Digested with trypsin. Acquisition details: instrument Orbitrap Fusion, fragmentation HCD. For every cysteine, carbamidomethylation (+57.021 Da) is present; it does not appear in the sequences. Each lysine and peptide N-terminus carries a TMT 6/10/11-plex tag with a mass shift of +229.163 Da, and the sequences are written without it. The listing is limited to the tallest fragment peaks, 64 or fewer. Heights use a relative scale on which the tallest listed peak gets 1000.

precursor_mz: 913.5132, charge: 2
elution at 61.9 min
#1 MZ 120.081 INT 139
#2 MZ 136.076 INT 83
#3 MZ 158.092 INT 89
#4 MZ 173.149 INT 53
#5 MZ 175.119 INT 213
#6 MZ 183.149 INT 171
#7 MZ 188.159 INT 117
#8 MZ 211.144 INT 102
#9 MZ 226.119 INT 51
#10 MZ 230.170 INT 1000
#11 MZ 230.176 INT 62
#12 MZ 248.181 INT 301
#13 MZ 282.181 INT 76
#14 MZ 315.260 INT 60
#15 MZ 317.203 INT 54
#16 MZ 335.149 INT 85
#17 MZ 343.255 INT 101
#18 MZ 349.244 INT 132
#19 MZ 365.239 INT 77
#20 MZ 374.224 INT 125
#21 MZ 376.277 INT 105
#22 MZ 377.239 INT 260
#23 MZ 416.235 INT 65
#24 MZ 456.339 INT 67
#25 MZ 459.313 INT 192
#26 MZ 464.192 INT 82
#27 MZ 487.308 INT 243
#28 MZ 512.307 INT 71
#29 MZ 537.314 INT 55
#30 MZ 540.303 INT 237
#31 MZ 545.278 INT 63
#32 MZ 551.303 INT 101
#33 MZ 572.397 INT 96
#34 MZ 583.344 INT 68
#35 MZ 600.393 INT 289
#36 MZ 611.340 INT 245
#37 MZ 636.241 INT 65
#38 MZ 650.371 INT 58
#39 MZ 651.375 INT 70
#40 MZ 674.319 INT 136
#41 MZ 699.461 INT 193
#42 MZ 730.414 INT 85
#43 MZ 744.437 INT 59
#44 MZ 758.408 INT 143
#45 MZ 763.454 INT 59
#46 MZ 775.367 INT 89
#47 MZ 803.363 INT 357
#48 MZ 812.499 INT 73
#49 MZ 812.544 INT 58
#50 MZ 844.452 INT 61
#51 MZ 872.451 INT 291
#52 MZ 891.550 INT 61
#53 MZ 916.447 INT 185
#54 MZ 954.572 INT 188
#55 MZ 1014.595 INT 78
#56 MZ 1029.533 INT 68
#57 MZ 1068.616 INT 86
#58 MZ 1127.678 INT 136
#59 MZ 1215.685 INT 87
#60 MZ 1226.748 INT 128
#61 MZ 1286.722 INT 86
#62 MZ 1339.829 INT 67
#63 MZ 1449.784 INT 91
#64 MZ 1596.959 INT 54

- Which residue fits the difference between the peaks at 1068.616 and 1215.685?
  The separation is 147.069, consistent with phenylalanine (F) at residue mass 147.068.

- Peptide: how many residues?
  A total of 15 residues.

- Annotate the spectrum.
  175.12 [y1 +R], 744.44 [y8], 954.57 [y10 +PL], 1068.62 [y11 +N], 1215.69 [y12 +F], 1286.72 [y13 +A], 1449.78 [y14 +Y], 377.24 [b1 +F], 540.30 [b2 +Y], 611.34 [b3 +A], 758.41 [b4 +F], 872.45 [b5 +N], 158.09 [y1-NH3], 349.24 [a1], 512.31 [a2], 583.34 [a3], 730.41 [a4], 844.45 [a5], 282.18 [internal PLA], 120.08 [immonium F], 136.08 [immonium Y], 230.17 [tag ion]

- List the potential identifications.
  FYAFNPLAGGLLTGR
Confidence: near certain

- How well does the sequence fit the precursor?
  Computed m/z 913.5117, giving +1.6 ppm error.

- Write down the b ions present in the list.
  b1, b2, b3, b4 and b5.

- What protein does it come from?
  Aldo-keto reductase family 7 member A3 (Akr7a3, P38918), residues 190 to 204.

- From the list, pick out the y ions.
  y1, y8, y10, y11, y12, y13 and y14.